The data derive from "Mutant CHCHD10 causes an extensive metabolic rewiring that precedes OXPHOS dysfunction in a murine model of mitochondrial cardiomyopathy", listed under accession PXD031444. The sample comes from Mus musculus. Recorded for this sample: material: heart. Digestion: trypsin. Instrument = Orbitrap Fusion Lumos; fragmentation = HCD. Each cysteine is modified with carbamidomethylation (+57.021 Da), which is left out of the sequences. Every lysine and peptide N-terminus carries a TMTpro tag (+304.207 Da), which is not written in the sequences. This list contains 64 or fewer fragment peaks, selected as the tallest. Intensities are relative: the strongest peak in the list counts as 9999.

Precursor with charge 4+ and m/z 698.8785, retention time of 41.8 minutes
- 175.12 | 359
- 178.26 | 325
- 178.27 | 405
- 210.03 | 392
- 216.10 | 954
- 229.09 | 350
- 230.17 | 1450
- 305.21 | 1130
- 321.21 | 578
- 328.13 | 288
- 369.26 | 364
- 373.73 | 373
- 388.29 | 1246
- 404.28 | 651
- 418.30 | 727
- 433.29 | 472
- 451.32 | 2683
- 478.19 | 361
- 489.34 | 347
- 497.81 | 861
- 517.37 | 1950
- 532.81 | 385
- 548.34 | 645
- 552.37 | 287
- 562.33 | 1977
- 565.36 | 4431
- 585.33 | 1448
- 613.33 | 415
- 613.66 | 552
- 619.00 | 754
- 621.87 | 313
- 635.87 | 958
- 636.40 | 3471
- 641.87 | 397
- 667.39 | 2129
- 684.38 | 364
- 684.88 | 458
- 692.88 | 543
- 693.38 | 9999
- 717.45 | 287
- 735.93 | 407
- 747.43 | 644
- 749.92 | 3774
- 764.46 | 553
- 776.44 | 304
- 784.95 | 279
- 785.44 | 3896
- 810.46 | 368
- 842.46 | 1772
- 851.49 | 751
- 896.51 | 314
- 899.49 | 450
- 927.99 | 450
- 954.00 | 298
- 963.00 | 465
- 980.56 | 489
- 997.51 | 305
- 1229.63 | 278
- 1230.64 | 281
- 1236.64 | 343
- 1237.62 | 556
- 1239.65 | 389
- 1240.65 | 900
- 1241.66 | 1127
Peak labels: 451.32 y1 | 565.36 y2 | 636.40 y3 | 764.46 y4 | 851.49 y5 | 369.26 b1^2+ | 433.29 b2^2+ | 497.81 b3^2+ | 562.33 b4^2+ | 635.87 b5^2+ | 693.38 b6^2+ | 749.92 b7^2+ | 785.44 b8^2+ | 842.46 b9^2+ | 899.49 b10^2+ | 927.99 b11^2+ | 548.34 y2-NH3 | 747.43 y4-NH3 | 684.38 b6-H2O^2+ | 776.44 b8-H2O^2+ | 963.00 b12-NH3^2+ | 216.10 int SQ | 229.09 int NN | 305.21 cleaved tag | 684.88 b6-H2O^2+ M+1
Putative IDs:
#1 KQEEFDIANNGSSQANK - confident
Molecular formula: C101[13C]21H197N27[15N]6O40 | Backbone bonds with an ion: 16 of 16 | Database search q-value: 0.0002 | Neutral mass: 2791.485 Da | Order not fixed by the main ion series: none